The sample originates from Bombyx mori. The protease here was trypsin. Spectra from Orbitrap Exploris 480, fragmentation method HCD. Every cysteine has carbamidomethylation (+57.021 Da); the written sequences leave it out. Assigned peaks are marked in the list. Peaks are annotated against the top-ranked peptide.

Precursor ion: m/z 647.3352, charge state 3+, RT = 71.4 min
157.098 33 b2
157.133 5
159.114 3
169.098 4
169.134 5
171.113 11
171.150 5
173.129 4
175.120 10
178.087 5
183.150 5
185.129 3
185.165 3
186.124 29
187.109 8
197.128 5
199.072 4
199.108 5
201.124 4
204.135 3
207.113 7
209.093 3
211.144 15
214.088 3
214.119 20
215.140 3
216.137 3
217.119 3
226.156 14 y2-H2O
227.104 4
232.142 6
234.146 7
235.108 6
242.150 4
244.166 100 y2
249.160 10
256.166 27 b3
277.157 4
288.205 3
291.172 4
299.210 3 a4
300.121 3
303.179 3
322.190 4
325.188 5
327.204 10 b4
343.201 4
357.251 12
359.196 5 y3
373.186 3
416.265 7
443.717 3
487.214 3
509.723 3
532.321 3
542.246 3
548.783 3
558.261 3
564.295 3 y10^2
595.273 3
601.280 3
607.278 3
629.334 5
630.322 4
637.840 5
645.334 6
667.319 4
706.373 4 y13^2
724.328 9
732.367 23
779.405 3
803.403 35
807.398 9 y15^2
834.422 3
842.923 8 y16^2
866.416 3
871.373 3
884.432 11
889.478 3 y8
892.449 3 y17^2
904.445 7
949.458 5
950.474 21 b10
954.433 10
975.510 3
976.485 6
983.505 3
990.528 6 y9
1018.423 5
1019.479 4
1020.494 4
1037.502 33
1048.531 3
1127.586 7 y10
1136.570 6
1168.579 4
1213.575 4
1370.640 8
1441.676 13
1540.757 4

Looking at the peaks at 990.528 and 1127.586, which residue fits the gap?
Gap of 137.058 observed, consistent with residue mass 137.059 for histidine (H).

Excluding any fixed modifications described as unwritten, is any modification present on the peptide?
No reportable modification.

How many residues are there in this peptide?
19 amino acid residues.

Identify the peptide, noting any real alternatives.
{"GVVASDGQVHTNFGVIDPK": 0.99}
Probably co-isolated: GVVSFASNDLAGR/2 at m/z 646.84, with y1 (175.120) | y2 (232.142) | y3 (303.179) | b4 (343.201) | y4 (416.265) | y6 (645.334) | y7 (732.367) | y8 (803.403) | y10 (1037.502) | y11 (1136.570)